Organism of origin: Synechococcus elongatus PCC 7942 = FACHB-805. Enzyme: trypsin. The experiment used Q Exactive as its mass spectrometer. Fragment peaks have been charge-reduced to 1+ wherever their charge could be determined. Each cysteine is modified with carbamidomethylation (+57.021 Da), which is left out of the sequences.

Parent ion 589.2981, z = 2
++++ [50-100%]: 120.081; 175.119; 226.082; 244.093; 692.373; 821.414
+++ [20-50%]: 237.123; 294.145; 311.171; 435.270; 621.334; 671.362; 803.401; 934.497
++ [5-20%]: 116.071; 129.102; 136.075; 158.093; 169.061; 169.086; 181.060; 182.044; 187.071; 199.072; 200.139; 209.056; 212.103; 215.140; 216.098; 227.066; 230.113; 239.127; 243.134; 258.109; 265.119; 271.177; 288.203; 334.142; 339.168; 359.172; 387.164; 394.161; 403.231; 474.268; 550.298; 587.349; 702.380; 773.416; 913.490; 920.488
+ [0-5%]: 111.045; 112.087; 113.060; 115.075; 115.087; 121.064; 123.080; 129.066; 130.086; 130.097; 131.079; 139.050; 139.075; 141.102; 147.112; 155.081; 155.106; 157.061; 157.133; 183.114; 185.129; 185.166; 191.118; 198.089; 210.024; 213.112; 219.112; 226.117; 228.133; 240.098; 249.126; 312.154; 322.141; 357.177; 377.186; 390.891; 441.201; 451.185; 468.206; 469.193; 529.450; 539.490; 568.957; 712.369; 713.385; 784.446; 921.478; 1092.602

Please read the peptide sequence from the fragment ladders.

The neutral mass of the precursor (m/z 589.2981, 2+) is 1176.582 Da.

The y series is read from the C-terminus and starts from water plus a proton (19.018):
y1 175.119: +156.101 = R
y2 288.203: +113.084 = L/I
y3 435.270: +147.067 = F
y4 550.298: +115.028 = D
y5 621.334: +71.036 = A
y6 692.373: +71.039 = A
y7 821.414: +129.041 = E
y8 934.497: +113.083 = L/I
Mass difference, last y ion to MH+: 243.09 = a gap that could be D + Q, or E + N, or G + W

b ions read from the N-terminal end; the starting point is a proton (1.007):
b2 244.093: +243.086 = a gap that could be D + Q, or E + N, or G + W
b3 357.177: +113.084 = L/I

These steps get as far as {243.086}LEAADFLR, leaving the gaps open. Leu and Ile weigh the same, so both are written L.

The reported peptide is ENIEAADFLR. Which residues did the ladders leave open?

The gap of 243.086 is EN, calculated 243.086.
The peptide's calculated mass is 1176.578 Da.

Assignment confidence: 99%
Peaks accounted for: 692.373 y_6, 821.414 y_7, 120.081 imm F, 244.093 b_2, 175.119 y_1, 226.082 b_2-H2O, 435.270 y_3, 621.334 y_5, 311.171 y_5++, 934.497 y_8, 803.401 y_7-H2O, 339.168 b_3-H2O, 550.298 y_4, 187.071 internal-AD, 216.098 a_2, 215.140 internal-IE-CO, 243.134 internal-IE, 258.109 internal-AAD, 200.139 internal-NI-CO, 271.177 y_2-NH3, 334.142 internal-ADF, 288.203 y_2, 158.093 y_1-NH3, 227.066 b_2-NH3, 468.206 b_4-H2O, 357.177 b_3, 112.087 imm R-NH3, 469.193 b_4-NH3, 228.133 internal-NI